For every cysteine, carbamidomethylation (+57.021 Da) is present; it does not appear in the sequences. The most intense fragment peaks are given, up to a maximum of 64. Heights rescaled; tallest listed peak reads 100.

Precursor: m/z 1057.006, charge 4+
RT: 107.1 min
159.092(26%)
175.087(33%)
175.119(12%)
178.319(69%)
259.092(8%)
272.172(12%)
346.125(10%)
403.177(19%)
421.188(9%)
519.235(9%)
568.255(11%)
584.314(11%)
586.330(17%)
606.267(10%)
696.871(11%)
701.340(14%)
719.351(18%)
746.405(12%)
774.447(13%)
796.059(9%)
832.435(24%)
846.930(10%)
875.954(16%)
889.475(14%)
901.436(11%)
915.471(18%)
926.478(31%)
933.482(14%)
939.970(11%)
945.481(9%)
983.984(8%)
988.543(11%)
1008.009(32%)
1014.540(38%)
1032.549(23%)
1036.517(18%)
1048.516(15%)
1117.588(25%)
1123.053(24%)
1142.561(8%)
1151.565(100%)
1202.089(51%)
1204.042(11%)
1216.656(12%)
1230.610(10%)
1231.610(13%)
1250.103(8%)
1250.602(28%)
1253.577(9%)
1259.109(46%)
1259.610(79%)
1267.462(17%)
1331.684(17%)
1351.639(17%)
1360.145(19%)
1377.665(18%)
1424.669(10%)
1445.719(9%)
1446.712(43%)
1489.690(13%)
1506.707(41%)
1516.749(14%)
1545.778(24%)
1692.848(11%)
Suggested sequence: YFAHSILTVSEEEW[Oxidation]NTGETYTCVVAHEALPNRVTER
How sure: 90%
Mods: oxidation on W14
Formula: C185H278N50O62S
Calculated mass: 4223.9858 Da
Share of listed intensity explained: 61%
Bond coverage: 18 of 35
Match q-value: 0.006
Protein: Immunoglobulin heavy constant mu (IGHM, P01871)
Location: 392-427
Protein's organism: Homo sapiens
Order not shown by the fragments: Y1-H4, S10-E12, E18-T19, C22-V23, A25-E35
Labelled peaks:
159.092(26%) imm. W
175.087(33%) ?
175.119(12%) y1
178.319(69%) ?
259.092(8%) internal EE
272.172(12%) ?
346.125(10%) internal SEE
403.177(19%) ?
421.188(9%) ?
519.235(9%) b4
568.255(11%) ?
584.314(11%) ?
586.330(17%) ?
606.267(10%) b5
696.871(11%) y12++
701.340(14%) b6-H2O
719.351(18%) b6
746.405(12%) y13++
774.447(13%) ?
796.059(9%) ?
832.435(24%) b7
846.930(10%) ?
875.954(16%) y15++
889.475(14%) ?
901.436(11%) ?
915.471(18%) b8-H2O
926.478(31%) y16++
933.482(14%) b8
939.970(11%) ?
945.481(9%) ?
983.984(8%) ?
988.543(11%) ?
1008.009(32%) y17++
1014.540(38%) b9-H2O
1032.549(23%) b9
1036.517(18%) ?
1048.516(15%) ?
1117.588(25%) ?
1123.053(24%) y19++
1142.561(8%) y20-H2O++
1151.565(100%) y20++
1202.089(51%) y21++
1204.042(11%) ?
1216.656(12%) ?
1230.610(10%) b11-H2O
1231.610(13%) b11-H2O M+1
1250.103(8%) y22-H2O++
1250.602(28%) y22-NH3++
1253.577(9%) ?
1259.109(46%) y22++
1259.610(79%) y22++ M+1
1267.462(17%) ?
1331.684(17%) ?
1351.639(17%) y23-NH3++
1360.145(19%) y23++
1377.665(18%) b12
1424.669(10%) y24++
1445.719(9%) ?
1446.712(43%) ?
1489.690(13%) ?
1506.707(41%) b13
1516.749(14%) ?
1545.778(24%) ?
1692.848(11%) ?

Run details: Species sampled: Homo sapiens. The enzyme used for digestion was trypsin. Tandem mass spectra were obtained by HCD.